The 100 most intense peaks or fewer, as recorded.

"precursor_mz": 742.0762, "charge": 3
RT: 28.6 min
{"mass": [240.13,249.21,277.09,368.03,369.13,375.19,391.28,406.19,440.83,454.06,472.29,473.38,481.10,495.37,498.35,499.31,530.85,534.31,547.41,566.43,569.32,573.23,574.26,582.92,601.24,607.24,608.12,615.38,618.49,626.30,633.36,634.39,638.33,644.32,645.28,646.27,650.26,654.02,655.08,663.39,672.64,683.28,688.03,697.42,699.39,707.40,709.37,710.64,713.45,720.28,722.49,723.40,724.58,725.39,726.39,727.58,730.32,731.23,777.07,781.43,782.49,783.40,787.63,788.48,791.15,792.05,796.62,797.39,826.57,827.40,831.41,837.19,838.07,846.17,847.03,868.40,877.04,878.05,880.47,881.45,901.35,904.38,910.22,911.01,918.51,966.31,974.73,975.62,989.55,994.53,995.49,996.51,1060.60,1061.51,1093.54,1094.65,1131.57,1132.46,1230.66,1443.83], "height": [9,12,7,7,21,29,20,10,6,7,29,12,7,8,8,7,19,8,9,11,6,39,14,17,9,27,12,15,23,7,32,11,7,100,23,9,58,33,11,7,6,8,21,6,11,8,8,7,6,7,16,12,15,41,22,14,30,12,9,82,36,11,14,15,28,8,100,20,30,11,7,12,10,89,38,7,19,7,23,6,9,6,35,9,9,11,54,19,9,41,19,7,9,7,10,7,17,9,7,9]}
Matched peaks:
| m/z | ion |
|---|---|
| 375.19 | y3 +TVR |
| 472.29 | y4 +P |
| 573.23 | y5 +T |
| 644.32 | y6 +A |
| 781.43 | y7 +H |
| 391.28 | y7++ |
| 880.47 | y8 +V |
| 440.83 | y8++ |
| 994.53 | y9 +N |
| 1093.54 | y10 +V |
| 547.41 | y10++ |
| 582.92 | y11++ +A |
| 618.49 | y12++ +A |
| 654.02 | y13++ +A |
| 710.64 | y14++ +L |
| 796.62 | y16++ +DG |
| 846.17 | y17++ +V |
| 910.22 | y18++ +K |
| 974.73 | y19++ +E |
| 650.26 | y19+++ |
| 688.03 | y20+++ +I |
| 277.09 | b2 +YI |
| 406.19 | b3 +E |
| 534.31 | b4 +K |
| 633.36 | b5 +V |
| 918.51 | b8 +DGL |
| 989.55 | b9 +A |
| 495.37 | b9++ |
| 1060.60 | b10 +A |
| 530.85 | b10++ |
| 1131.57 | b11 +A |
| 566.43 | b11++ |
| 1230.66 | b12 +V |
| 1443.83 | b14 +NV |
| 722.49 | b14++ |
| 791.15 | b15++ +H |
| 826.57 | b16++ +A |
| 877.04 | b17++ +T |
| 626.30 | y6-H2O |
| 615.38 | b5-H2O |
| 730.32 | b6-H2O |
| 713.45 | b14-H2O++ |
| 249.21 | a2 |
| 473.38 | y4 iso1 |
| 574.26 | y5 iso1 |
| 634.39 | b5 iso1 |
| 645.28 | y6 iso1 |
| 731.23 | b6-H2O iso1 |
| 782.49 | y7 iso1 |
| 881.45 | y8 iso1 |
| 995.49 | y9 iso1 |
| 1061.51 | b10 iso1 |
| 1094.65 | y10 iso1 |
| 1132.46 | b11 iso1 |
ID: YIEKVDGLAAAVNVHATPTVR
Chance of being right: 0.99
Next best: -
Mods: none; Molecular formula: C99H162N28O30; Error: +2.5 ppm; Backbone bonds with an ion: 17 of 20; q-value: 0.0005; Residues the ladder does not order: D6-G7, T19-R21

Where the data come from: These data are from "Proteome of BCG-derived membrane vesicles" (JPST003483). Sample origin: Mycobacterium tuberculosis variant bovis BCG. Conditions of this sample: strain: BCG; material: membrane vesicles; extract: SDS-PAGE in-gel tryptic digest. enzyme=trypsin. The data come from LTQ Orbitrap Velos Pro. Fragment m/z values are accurate only to about 0.5.